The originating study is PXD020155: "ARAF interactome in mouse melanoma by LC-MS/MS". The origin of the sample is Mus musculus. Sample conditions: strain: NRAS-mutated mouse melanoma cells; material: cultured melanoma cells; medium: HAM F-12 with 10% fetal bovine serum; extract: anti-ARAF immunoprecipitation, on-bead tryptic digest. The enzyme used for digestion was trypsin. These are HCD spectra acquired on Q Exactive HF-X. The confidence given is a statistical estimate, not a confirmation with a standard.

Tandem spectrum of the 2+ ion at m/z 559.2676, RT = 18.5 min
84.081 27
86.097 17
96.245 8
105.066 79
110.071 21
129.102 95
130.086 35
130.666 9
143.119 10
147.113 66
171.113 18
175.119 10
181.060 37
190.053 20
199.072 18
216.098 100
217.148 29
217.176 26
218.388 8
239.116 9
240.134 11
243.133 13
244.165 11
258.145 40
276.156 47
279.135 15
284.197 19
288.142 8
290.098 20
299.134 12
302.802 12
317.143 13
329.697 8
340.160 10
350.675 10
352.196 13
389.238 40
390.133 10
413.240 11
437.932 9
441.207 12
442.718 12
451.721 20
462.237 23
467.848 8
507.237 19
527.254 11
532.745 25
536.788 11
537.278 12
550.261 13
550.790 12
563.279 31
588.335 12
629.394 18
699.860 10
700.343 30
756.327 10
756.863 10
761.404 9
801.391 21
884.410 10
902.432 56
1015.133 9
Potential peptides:
#1 SQTTHTWEK [99%]
Modified residues: none
Chemical formula: C48H72N14O17
Precursor mass error: +0.6 ppm
Bonds covered: 7 of 8
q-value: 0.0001
Peak assignments:
immonium K-NH3 84.08
immonium H 110.07
y1-H2O 129.10
y1-NH3 130.09
y1 147.11
b2-NH3 199.07
b2 216.10
internal TH 239.12
y2-H2O 258.15
y2 276.16
b3-H2O 299.13
b3 317.14
internal TTH 340.16
y5++ 350.68
internal TTHT 441.21
y7-H2O++ 442.72
y7++ 451.72
y3 462.24
y8-NH3++ 507.24
prec-H2O++ 550.26
y4 563.28
y5 700.34
y6 801.39
y7 902.43